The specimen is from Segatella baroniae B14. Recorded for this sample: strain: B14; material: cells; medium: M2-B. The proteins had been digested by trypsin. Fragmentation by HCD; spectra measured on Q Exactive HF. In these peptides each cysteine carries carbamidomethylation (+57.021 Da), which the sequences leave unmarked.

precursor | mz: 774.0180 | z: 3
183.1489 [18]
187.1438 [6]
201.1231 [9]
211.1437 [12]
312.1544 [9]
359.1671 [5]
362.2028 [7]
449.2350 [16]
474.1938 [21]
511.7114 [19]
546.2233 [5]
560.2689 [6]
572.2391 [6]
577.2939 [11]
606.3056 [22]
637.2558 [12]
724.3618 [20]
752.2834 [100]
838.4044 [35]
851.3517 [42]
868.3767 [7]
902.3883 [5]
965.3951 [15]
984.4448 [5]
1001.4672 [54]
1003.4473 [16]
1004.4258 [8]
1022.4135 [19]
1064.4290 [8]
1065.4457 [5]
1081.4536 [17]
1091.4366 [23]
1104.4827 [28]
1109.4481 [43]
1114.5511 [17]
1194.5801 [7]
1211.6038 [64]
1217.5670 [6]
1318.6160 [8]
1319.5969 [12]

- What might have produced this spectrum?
  1. RSDDYDVNGSPLYNFQSSQK, probability 0.99

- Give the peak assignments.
  PL-CO internal	183.1489
PL internal	211.1437
b_3	359.1671
y_3	362.2028
y_4	449.2350
b_4	474.1938
b_9 2+	511.7114
b_10-H2O 2+	546.2233
y_5-NH3	560.2689
y_5	577.2939
y_10 2+	606.3056
b_5	637.2558
y_6	724.3618
b_6	752.2834
y_7	838.4044
b_7	851.3517
b_8	965.3951
y_8-NH3	984.4448
y_8	1001.4672
b_9	1022.4135
a_10	1081.4536
b_10-H2O	1091.4366
b_10	1109.4481
y_9	1114.5511
y_10-NH3	1194.5801
y_10	1211.6038
Probable co-eluting peptide: EVTITTDNFESYK, charge 2, m/z 773.87; its peaks: y_7 902.3883, y_9 1104.4827, y_10 1217.5670, y_11 1318.6160